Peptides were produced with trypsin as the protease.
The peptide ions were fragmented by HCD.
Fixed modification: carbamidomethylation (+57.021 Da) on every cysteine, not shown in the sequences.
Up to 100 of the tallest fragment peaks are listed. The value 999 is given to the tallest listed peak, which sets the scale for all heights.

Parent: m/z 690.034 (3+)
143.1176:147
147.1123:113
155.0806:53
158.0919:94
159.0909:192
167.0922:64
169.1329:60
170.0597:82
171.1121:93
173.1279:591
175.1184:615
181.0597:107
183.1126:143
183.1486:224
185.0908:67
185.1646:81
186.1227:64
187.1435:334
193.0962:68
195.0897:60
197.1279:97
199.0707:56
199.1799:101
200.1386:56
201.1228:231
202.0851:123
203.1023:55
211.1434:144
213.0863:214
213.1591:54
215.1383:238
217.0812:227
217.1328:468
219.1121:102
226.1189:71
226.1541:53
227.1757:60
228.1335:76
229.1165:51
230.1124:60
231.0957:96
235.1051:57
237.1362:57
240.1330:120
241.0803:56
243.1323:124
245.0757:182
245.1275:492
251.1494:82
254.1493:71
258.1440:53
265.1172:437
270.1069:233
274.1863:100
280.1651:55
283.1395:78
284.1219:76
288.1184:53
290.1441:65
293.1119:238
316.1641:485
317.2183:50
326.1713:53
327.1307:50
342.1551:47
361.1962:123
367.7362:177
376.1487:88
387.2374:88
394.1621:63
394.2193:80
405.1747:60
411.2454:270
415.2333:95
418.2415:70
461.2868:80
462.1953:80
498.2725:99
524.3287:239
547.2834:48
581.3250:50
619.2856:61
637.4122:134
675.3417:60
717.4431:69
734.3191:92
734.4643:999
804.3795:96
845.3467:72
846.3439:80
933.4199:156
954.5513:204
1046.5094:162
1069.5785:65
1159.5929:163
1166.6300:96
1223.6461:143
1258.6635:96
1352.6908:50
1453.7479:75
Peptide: SLPFAVTEGPDGYPLIHVR [0.99]
Elemental formula: C96H146N24O27; Explained intensity: 41%; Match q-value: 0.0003; Observed mass: 2067.080 Da; Residues whose order the peaks leave open: S1-L2, P3-V6, G12-Y13
Interpreted peaks: y6 (734.4643); y1 (175.1184); a2 (173.1279); internal PFA (316.1641); y3 (411.2454); y4 (524.3287); internal GPD (270.1069); b2 (201.1228); y8 (954.5513); y6++ (367.7362); y11 (1223.6461); b2-H2O (183.1126); y5 (637.4122); y2 (274.1863); b5-H2O (498.2725); y10 (1166.6300); internal PFAV (415.2333); y1-NH3 (158.0919); internal PLIH (461.2868); y3-NH3 (394.2193); internal EGP (284.1219); y13 (1453.7479); y6-NH3 (717.4431); y9 (1069.5785); b3-H2O (280.1651); internal TEG (288.1184); internal GPDG (327.1307); y12 (1352.6908)